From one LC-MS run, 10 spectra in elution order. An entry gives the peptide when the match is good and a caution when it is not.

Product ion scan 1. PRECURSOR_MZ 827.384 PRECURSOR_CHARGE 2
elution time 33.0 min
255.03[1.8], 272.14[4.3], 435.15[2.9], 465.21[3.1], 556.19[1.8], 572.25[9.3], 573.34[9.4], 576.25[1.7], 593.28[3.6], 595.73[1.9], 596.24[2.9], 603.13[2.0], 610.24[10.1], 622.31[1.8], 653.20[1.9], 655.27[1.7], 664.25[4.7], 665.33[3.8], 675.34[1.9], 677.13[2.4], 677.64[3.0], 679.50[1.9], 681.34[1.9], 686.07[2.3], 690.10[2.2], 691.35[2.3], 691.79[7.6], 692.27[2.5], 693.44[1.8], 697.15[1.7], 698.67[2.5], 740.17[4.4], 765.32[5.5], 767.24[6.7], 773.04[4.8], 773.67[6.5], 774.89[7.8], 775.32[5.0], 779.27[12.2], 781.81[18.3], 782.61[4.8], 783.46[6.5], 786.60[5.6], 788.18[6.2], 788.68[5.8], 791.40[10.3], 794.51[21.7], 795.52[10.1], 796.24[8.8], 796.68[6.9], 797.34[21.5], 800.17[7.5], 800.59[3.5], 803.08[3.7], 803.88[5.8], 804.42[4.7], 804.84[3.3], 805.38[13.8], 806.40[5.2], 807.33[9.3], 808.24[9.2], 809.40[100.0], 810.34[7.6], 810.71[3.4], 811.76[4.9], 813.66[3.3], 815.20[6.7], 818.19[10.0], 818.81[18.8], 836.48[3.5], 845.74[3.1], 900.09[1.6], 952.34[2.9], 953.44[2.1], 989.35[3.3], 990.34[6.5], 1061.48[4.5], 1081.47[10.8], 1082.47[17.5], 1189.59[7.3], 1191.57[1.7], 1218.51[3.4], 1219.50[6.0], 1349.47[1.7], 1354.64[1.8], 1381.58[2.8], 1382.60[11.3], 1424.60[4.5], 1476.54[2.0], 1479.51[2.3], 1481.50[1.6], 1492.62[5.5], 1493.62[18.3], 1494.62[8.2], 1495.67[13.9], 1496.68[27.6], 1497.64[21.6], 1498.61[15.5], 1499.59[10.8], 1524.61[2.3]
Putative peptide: [TMTpro]-C[Carbamidomethyl]QAC[Carbamidomethyl]GAEHYPR picked at isotope +1
Estimated probability: 0.85
Backbone bonds with an ion: 7 of 10
Explained peaks: 272.14 (y2+) | 435.15 (y3+) | 465.21 (b1+) | 572.25 (y4+) | 576.25 (b2-NH3+) | 593.28 (b2+) | 664.25 (b3+) | 796.24 (a4+) | 807.33 (b4-NH3+) | 818.19 (parent-H2O++) | 818.81 (parent-NH3++) | 952.34 (b6+) | 953.44 (b6+ isotope) | 989.35 (y8+) | 1081.47 (b7+) | 1218.51 (b8+) | 1381.58 (b9+)

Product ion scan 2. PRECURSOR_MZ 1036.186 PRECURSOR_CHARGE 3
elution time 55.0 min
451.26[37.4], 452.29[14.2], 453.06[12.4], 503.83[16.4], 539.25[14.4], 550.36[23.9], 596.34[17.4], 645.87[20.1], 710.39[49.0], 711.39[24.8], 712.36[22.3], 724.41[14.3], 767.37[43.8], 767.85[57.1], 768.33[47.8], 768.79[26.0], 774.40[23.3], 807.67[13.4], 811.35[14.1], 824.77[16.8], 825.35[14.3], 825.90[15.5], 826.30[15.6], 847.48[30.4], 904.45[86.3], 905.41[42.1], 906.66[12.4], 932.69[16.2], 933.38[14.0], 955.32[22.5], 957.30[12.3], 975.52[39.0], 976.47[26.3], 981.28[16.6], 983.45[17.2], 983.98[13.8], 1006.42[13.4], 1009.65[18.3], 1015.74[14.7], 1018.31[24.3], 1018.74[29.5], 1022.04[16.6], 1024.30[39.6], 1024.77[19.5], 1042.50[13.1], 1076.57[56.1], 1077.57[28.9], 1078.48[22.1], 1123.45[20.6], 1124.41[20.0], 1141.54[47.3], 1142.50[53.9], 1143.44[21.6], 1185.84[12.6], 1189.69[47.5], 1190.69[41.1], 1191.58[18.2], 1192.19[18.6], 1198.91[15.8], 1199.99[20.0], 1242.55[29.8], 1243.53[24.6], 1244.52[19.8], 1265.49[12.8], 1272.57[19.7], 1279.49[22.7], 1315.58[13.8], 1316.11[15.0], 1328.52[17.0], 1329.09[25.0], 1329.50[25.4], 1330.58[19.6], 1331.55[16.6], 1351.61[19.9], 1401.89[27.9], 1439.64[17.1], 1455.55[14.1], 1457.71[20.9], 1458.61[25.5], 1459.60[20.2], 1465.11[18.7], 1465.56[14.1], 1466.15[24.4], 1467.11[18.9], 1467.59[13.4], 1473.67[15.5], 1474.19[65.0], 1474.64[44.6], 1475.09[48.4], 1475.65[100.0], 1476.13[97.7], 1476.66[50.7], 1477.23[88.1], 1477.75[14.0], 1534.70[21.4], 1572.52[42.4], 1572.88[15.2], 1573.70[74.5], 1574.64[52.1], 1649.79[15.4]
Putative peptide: [TMTpro]-TASC[Carbamidomethyl]SGSSVTSQN[Deamidated]GSTVLTAGHC[Carbamidomethyl]VK[TMTpro] picked at isotope +1
Estimated probability: 0.85
Backbone bonds with an ion: 16 of 24
Explained peaks: 451.26 (y1+) | 452.29 (y1+ isotope) | 550.36 (y2+) | 710.39 (y3+) | 711.39 (y3+ isotope) | 724.41 (b4+) | 767.85 (y12++) | 811.35 (b5+) | 847.48 (y4+) | 904.45 (y5+) | 905.41 (y5+ isotope) | 932.69 (y15++) | 975.52 (y6+) | 976.47 (y6+ isotope) | 983.45 (y16++) | 1006.42 (b18-H2O++) | 1015.74 (b18++) | 1042.50 (b8+) | 1076.57 (y7+) | 1077.57 (y7+ isotope) | 1141.54 (b9+) | 1189.69 (y8+) | 1190.69 (y8+ isotope) | 1242.55 (b10+) | 1243.53 (b10+ isotope) | 1315.58 (y23++) | 1439.64 (b12-H2O+) | 1457.71 (b12+)

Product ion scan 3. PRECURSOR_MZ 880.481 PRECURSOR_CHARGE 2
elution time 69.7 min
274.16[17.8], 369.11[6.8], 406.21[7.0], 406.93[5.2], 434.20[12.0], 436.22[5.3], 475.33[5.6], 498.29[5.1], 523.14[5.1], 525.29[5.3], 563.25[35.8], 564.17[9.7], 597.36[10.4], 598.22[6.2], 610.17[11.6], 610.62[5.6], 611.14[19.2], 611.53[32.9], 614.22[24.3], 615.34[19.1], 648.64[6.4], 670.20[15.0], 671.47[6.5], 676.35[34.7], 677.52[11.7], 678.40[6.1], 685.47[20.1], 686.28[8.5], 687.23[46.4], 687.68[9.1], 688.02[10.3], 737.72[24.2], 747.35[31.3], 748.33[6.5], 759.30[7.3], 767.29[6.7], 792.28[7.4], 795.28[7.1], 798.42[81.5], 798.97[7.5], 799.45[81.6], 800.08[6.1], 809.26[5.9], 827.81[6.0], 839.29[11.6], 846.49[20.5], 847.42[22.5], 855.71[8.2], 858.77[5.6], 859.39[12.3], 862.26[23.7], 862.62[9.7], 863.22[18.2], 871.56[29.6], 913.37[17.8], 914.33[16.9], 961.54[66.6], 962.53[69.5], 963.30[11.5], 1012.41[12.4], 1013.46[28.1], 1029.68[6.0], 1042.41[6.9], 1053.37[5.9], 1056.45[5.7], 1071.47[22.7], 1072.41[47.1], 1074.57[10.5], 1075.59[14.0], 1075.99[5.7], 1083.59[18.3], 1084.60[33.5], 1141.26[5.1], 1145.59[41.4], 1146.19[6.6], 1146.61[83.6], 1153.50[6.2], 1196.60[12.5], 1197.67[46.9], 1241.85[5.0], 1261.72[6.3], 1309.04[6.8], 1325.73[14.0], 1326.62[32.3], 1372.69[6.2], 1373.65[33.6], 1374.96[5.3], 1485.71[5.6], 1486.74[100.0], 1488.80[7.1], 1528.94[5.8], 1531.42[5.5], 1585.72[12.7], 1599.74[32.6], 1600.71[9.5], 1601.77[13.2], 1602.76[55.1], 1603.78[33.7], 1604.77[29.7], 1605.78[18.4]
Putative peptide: [TMTpro]-EEIAVDLAPQDVR picked at isotope +1
Estimated probability: 0.55
Close rivals: [TMTpro]-EEIAVDLAPQ[Deamidated]DVR [0.40]
A deamidated peptide is hard to tell from a heavier isotope of the unmodified one.
Explained peaks, assuming the first: 274.16 (y2+) | 406.21 (a1+) | 434.20 (b1+) | 563.25 (b2+) | 564.17 (b2+ isotope) | 597.36 (y5-NH3+) | 614.22 (y5+) | 676.35 (b3+) | 677.52 (b3+ isotope) | 685.47 (y6+) | 686.28 (y6+ isotope) | 747.35 (b4+) | 748.33 (b4+ isotope) | 798.42 (y7+) | 846.49 (b5+) | 913.37 (y8+) | 961.54 (b6+) | 1012.41 (y9+) | 1074.57 (b7+) | 1083.59 (y10+) | 1145.59 (b8+) | 1196.60 (y11+) | 1325.73 (y12+) | 1485.71 (b11+)

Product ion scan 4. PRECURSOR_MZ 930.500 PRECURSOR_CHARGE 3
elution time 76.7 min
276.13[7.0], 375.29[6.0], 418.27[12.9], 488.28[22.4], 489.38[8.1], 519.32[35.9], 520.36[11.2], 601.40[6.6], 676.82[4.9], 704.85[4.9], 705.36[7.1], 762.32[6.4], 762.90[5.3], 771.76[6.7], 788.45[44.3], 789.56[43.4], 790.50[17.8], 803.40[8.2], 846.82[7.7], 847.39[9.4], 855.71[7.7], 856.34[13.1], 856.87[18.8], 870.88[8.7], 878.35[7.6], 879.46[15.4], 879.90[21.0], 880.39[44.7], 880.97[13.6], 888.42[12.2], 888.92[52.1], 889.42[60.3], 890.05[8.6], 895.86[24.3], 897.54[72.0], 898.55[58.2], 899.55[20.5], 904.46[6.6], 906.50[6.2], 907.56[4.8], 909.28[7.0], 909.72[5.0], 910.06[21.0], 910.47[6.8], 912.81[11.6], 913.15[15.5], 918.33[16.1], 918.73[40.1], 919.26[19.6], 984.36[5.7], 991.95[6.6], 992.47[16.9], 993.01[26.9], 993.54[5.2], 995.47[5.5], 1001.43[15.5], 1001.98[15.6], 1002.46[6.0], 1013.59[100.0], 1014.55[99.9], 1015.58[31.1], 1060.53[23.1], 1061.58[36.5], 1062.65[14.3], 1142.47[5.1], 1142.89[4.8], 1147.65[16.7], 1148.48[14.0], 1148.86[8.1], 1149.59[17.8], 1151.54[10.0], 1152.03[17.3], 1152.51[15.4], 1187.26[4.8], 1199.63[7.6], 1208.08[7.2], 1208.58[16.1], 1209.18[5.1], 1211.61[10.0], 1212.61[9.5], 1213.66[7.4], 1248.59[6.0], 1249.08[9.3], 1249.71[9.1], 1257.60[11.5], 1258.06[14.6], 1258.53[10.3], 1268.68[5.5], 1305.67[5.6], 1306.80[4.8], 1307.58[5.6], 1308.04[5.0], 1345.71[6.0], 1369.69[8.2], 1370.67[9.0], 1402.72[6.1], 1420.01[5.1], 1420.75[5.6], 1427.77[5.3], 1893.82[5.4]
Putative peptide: [TMTpro]-LTPGDPQPTGTGGGTSYPAQILVTR picked at isotope +1
Estimated probability: 0.90
Close rivals: [TMTpro]-LTPGDPQ[Deamidated]PTGTGGGTSYPAQILVTR [0.05]
A deamidated peptide is hard to tell from a heavier isotope of the unmodified one.
Backbone bonds with an ion: 17 of 24
Explained peaks, assuming the first: 276.13 (y2+) | 375.29 (y3+) | 418.27 (b1+) | 488.28 (y4+) | 489.38 (y4+ isotope) | 519.32 (b2+) | 520.36 (b2+ isotope) | 601.40 (y5+) | 704.85 (b12-H2O++) | 788.45 (b5+) | 879.46 (y18-H2O++ or y8-H2O+) | 888.92 (y18++) | 897.54 (y8+) | 992.47 (y20-NH3++ or y20-H2O++) | 1001.43 (y20++) | 1013.59 (b7+) | 1060.53 (y9+) | 1147.65 (y10+) | 1148.48 (y10+ isotope) | 1151.54 (b21++) | 1211.61 (b9+) | 1212.61 (b9+ isotope) | 1248.59 (y11+) | 1257.60 (b23++) | 1268.68 (b10+) | 1305.67 (y12+) | 1306.80 (y12+ isotope) | 1307.58 (b24++) | 1345.71 (y13-NH3+) | 1369.69 (b11+) | 1402.72 (y14-NH3+)

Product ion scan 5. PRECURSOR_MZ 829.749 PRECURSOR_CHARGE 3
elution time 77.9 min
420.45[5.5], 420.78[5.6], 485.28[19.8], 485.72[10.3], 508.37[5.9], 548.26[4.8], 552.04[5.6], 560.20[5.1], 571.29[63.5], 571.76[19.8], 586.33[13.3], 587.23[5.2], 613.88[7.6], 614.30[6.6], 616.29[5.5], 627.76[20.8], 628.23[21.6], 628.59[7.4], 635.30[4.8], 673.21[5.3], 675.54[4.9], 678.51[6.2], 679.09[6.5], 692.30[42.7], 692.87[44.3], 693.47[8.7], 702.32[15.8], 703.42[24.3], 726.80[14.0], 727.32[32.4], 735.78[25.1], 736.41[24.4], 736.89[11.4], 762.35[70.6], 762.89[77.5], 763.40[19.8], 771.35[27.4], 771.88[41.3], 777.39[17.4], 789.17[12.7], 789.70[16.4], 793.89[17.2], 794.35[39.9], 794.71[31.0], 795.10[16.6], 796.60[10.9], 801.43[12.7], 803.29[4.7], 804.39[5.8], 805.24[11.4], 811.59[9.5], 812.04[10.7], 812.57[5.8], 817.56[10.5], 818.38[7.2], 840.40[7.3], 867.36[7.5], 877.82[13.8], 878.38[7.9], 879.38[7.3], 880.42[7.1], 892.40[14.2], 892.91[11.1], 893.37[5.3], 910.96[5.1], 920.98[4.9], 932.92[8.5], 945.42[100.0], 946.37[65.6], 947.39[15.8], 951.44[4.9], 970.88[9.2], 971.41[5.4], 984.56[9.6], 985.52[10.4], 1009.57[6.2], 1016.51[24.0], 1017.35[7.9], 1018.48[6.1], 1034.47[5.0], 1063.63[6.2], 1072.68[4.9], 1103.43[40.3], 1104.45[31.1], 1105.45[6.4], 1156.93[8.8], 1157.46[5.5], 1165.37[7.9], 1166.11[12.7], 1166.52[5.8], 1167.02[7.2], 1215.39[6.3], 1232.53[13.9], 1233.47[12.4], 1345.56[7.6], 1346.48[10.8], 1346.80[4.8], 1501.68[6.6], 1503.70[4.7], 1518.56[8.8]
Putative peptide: [TMTpro]-LWVHEGDLESAPDADC[Carbamidomethyl]VLR picked at isotope +1
Estimated probability: 0.99
Backbone bonds with an ion: 11 of 18
Explained peaks: 420.78 (b4++) | 485.28 (b5++) | 571.29 (b7++) | 586.33 (b2-H2O+) | 587.23 (b2-H2O+ isotope) | 627.76 (b8++) | 673.21 (y12++) | 675.54 (a3+) | 692.30 (b9++) | 703.42 (b3+) | 735.78 (b10++) | 762.35 (b11-H2O++) | 771.88 (b11++) | 840.40 (b4+) | 877.82 (b13++) | 892.40 (y16++) | 932.92 (y17-H2O++) | 945.42 (y8+) | 946.37 (y8+ isotope) | 951.44 (b5-H2O+) | 970.88 (b15++) | 1016.51 (y9+) | 1017.35 (y9+ isotope) | 1103.43 (y10+) | 1104.45 (y10+ isotope) | 1156.93 (b18++) | 1232.53 (y11+) | 1233.47 (y11+ isotope) | 1345.56 (y12+)

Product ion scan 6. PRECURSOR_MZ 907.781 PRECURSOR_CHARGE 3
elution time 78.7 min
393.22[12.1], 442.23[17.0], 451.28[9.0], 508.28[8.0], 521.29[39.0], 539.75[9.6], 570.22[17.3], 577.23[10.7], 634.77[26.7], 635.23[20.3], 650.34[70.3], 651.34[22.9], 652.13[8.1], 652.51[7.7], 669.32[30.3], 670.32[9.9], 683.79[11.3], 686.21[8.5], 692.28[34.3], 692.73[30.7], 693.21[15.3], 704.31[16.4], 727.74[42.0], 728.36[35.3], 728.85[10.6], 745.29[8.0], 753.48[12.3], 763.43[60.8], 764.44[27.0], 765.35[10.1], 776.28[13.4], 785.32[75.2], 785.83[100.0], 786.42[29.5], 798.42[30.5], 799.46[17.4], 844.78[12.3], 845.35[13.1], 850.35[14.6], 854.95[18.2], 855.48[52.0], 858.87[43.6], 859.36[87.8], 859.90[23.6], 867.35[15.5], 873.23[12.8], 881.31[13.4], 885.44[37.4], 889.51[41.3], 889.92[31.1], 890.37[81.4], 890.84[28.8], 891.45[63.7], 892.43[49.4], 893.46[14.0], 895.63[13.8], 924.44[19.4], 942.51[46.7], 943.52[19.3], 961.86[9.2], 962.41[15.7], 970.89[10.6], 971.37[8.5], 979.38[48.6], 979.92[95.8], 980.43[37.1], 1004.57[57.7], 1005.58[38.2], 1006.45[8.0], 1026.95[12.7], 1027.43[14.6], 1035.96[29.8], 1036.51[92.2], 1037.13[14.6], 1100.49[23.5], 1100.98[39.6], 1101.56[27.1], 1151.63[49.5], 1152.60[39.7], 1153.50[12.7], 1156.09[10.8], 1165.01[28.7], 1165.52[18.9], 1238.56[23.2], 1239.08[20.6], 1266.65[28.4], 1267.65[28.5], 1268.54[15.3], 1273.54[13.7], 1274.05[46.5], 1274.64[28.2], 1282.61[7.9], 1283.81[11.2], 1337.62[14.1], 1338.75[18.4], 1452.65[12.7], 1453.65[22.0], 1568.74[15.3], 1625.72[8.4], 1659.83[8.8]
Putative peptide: [TMTpro]-HGAVESGPGGDDADFLQIEQFAR picked at isotope +1
Estimated probability: 0.99
Backbone bonds with an ion: 17 of 22
Explained peaks: 393.22 (y3+) | 442.23 (b1+) | 521.29 (y4+) | 577.23 (b10++) | 634.77 (b11++) | 650.34 (y5+) | 651.34 (y5+ isotope) | 669.32 (y11++ or b4+) | 692.28 (b12++) | 727.74 (b13++) | 763.43 (y6+) | 764.44 (y6+ isotope) | 785.83 (b14++) | 798.42 (b5+) | 799.46 (b5+ isotope) | 859.36 (b15++) | 885.44 (b6+) | 890.37 (y16++) | 891.45 (y7+) | 942.51 (b7+) | 943.52 (b7+ isotope) | 961.86 (y18++) | 979.92 (b17++) | 1004.57 (y8+) | 1005.58 (y8+ isotope) | 1026.95 (y19++ or b18-H2O++) | 1035.96 (b18++) | 1100.98 (b19++) | 1151.63 (y9+) | 1152.60 (y9+ isotope) | 1238.56 (b21++) | 1266.65 (y10+) | 1267.65 (y10+ isotope) | 1274.05 (b22++) | 1337.62 (y11+) | 1452.65 (y12+)

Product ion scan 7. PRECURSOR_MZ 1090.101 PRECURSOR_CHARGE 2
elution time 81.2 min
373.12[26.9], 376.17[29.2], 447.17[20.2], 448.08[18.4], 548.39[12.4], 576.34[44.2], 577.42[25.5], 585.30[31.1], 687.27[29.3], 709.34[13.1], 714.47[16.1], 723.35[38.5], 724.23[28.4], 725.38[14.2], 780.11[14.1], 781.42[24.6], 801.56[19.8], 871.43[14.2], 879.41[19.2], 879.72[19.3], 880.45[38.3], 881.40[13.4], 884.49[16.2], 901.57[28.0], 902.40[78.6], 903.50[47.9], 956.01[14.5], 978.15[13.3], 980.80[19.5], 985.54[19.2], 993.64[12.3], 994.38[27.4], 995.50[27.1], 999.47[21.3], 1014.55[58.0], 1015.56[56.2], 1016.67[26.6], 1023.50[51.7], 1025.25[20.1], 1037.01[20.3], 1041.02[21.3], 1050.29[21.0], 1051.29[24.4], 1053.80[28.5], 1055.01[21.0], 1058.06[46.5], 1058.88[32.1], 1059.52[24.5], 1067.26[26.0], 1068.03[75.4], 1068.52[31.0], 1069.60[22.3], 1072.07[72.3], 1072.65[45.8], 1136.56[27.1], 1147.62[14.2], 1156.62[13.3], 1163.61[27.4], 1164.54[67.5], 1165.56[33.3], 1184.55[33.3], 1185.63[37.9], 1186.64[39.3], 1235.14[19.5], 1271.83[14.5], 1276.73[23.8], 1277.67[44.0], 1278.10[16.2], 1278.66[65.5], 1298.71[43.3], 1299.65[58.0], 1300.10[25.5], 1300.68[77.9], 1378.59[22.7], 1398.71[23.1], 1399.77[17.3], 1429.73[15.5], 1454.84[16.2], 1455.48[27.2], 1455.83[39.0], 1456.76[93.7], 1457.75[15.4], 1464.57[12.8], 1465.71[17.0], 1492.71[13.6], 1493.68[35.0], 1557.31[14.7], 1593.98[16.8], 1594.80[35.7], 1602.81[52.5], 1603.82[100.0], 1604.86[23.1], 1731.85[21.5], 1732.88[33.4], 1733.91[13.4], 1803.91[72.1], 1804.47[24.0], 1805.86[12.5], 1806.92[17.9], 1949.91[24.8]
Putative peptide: [TMTpro]-AAEFGVN[Deamidated]GIITNTPDVVR picked at isotope +1
Estimated probability: 0.80
Close rivals: [TMTpro]-AAEFGVNGIITN[Deamidated]TPDVVR picked at isotope +1 [0.10]
Explained peaks, assuming the first: 373.12 (y3+) | 376.17 (b1+) | 447.17 (b2+) | 548.39 (a3+) | 576.34 (b3+) | 585.30 (y5+) | 723.35 (b4+) | 879.41 (b6+) | 884.49 (y8-NH3+) | 901.57 (y8+) | 902.40 (y17++) | 994.38 (b7+) | 1014.55 (y9+) | 1023.50 (a8+) | 1136.56 (a9+) | 1147.62 (b9-NH3+) | 1164.54 (b9+) | 1165.56 (b9+ isotope) | 1184.55 (y11+) | 1277.67 (b10+) | 1299.65 (y12+) | 1378.59 (b11+) | 1398.71 (y13+) | 1399.77 (y13+ isotope) | 1455.83 (y14+) | 1492.71 (b12+) | 1602.81 (y15+) | 1731.85 (y16+) | 1805.86 (b15+)

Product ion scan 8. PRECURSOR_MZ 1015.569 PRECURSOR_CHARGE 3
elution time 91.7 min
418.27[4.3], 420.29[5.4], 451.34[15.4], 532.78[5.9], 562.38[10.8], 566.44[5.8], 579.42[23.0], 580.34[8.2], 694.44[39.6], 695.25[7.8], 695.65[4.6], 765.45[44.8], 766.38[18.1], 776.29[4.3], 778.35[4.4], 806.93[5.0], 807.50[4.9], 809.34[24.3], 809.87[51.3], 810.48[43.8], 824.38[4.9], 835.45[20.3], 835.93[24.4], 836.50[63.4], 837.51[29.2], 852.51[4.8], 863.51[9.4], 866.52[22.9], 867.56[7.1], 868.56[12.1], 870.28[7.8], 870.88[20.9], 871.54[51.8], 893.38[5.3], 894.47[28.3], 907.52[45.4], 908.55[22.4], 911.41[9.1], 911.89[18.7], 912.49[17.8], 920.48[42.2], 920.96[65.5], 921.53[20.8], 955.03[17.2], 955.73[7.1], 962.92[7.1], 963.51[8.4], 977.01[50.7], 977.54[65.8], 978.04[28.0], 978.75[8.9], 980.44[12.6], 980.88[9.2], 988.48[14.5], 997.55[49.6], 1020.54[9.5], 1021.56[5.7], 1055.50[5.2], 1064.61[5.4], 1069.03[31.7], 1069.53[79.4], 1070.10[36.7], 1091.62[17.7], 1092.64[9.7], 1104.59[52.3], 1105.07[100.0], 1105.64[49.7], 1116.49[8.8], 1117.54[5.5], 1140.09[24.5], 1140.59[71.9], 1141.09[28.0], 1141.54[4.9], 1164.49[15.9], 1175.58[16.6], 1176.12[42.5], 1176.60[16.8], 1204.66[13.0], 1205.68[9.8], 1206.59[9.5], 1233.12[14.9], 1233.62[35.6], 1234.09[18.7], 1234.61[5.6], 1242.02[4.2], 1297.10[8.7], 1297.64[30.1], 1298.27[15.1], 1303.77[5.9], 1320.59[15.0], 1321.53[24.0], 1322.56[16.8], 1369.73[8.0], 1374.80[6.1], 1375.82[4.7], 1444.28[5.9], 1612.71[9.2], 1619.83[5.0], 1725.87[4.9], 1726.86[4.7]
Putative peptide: [TMTpro]-DK[TMTpro]PDFGNTADAVLALAAADQK[TMTpro] picked at isotope +1
Estimated probability: 0.90
Close rivals: [TMTpro]-DK[TMTpro]PDFGN[Deamidated]TADAVLALAAADQK[TMTpro] [0.10]
A deamidated peptide is hard to tell from a heavier isotope of the unmodified one.
Backbone bonds with an ion: 14 of 20
Explained peaks, assuming the first: 420.29 (b1+) | 451.34 (y1+) | 532.78 (b4++) | 562.38 (y2-NH3+) | 579.42 (y2+) | 580.34 (y2+ isotope) | 694.44 (y3+) | 695.25 (y3+ isotope) | 765.45 (y4+) | 766.38 (y4+ isotope) | 835.93 (b10++) | 836.50 (y5+) | 837.51 (y5+ isotope) | 852.51 (b2+) | 870.88 (b11++) | 907.52 (y6+) | 908.55 (y6+ isotope) | 920.96 (b12++) | 977.01 (b13++) | 1020.54 (y7+) | 1021.56 (y7+ isotope) | 1064.61 (b4+) | 1069.53 (b15++) | 1091.62 (y8+) | 1092.64 (y8+ isotope) | 1105.07 (b16++) | 1140.59 (b17++) | 1176.12 (b18++) | 1204.66 (y9+) | 1205.68 (y9+ isotope) | 1233.62 (b19++) | 1297.64 (b20++) | 1303.77 (y10+) | 1374.80 (y11+) | 1375.82 (y11+ isotope)

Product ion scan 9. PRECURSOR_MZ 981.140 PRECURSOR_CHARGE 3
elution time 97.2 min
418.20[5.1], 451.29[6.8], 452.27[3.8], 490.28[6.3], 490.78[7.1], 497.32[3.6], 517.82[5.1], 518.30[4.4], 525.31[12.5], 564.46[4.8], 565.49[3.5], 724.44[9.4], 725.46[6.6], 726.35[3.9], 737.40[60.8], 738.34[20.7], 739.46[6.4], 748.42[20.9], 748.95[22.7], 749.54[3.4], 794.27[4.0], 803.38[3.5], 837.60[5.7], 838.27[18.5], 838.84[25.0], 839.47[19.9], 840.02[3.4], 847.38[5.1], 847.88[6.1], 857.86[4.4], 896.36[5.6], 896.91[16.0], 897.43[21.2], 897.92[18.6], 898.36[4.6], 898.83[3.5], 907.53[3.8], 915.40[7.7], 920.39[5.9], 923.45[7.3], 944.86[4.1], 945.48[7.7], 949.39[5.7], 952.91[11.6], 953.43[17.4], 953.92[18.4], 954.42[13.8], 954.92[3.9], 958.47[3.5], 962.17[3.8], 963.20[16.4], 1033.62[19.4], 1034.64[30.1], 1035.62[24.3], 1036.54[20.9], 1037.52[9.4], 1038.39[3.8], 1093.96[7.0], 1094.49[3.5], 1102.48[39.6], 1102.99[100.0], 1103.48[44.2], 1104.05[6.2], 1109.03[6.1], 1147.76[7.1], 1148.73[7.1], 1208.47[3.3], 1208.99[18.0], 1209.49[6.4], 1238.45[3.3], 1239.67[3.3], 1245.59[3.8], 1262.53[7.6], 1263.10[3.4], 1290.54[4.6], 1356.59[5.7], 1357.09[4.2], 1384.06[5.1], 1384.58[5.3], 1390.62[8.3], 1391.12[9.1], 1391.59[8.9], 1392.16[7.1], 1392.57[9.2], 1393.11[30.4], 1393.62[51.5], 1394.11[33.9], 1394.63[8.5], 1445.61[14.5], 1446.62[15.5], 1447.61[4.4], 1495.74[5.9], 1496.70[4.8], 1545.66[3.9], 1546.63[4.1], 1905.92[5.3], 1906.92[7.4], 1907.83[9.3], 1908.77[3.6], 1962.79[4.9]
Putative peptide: [TMTpro]-GYPDPSDFFDWASGDK[TMTpro]EGWR picked at isotope +1
Estimated probability: 0.99
Backbone bonds with an ion: 6 of 19
Explained peaks: 418.20 (y3+) | 497.32 (a2+) | 525.31 (b2+) | 737.40 (b4+) | 738.34 (b4+ isotope) | 748.42 (y10++) | 953.43 (y13++) | 1094.49 (y6+) | 1102.99 (y16++) | 1208.99 (y18++) | 1445.61 (b10+) | 1446.62 (b10+ isotope) | 1495.74 (y10+) | 1496.70 (y10+ isotope)

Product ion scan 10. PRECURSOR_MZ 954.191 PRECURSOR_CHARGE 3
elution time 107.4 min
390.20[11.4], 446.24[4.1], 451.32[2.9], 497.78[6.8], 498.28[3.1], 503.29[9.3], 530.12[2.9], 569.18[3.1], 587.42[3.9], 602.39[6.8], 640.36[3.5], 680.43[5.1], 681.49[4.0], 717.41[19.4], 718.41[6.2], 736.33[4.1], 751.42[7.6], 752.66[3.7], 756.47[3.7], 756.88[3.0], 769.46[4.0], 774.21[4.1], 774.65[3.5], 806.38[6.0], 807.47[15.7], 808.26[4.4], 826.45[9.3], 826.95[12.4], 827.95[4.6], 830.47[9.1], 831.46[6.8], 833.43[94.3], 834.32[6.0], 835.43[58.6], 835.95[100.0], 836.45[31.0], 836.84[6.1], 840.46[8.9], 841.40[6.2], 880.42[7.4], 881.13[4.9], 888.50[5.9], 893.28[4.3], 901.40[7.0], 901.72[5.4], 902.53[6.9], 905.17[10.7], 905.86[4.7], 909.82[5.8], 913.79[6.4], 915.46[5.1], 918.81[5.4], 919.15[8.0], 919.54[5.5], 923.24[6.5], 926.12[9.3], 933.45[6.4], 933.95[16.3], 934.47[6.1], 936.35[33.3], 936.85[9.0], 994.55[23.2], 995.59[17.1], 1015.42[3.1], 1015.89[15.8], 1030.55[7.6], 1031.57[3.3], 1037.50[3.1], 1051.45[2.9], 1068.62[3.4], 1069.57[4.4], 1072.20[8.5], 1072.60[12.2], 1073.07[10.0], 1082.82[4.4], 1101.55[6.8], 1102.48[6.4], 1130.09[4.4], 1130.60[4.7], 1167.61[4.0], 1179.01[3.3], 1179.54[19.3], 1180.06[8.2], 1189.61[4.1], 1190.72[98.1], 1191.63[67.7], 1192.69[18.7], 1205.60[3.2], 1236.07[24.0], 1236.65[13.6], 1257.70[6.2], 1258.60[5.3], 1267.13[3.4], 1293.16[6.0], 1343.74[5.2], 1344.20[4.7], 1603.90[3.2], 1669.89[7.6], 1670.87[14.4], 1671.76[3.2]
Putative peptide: [TMTpro]-LYVAN[Deamidated]EPVPPAFGVAEAIDVLNTR
Estimated probability: 0.65
Close rivals: [TMTpro]-LYVANEPVPPAFGVAEAIDVLNTR picked at isotope +1 [0.20]
A deamidated peptide is hard to tell from a heavier isotope of the unmodified one.
Explained peaks, assuming the first: 390.20 (y3+) | 503.29 (y4+) | 602.39 (y5+) | 680.43 (b3+) | 717.41 (y6+) | 718.41 (y6+ isotope) | 751.42 (b4+) | 826.45 (y16-H2O++) | 830.47 (y7+) | 835.95 (y16++) | 933.95 (y18++) | 1015.89 (b17++) | 1030.55 (y9+) | 1031.57 (y9+ isotope) | 1072.60 (b18++) | 1101.55 (y10+) | 1130.09 (b19++) | 1179.54 (b20++) | 1236.07 (b21++) | 1257.70 (y12+) | 1258.60 (y12+ isotope) | 1293.16 (b22++) | 1343.74 (b23++) | 1603.90 (b12+) | 1669.89 (y16+)

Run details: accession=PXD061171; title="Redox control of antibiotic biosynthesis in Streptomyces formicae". The sample is from Streptomyces formicae. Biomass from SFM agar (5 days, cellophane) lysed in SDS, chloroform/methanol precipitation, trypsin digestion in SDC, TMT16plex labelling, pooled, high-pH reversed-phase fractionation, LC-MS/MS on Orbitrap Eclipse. Digestion protease: trypsin. The measurements used Orbitrap Eclipse as the mass spectrometer and CID for fragmentation. Expect fragment mass errors of up to 0.5 m/z.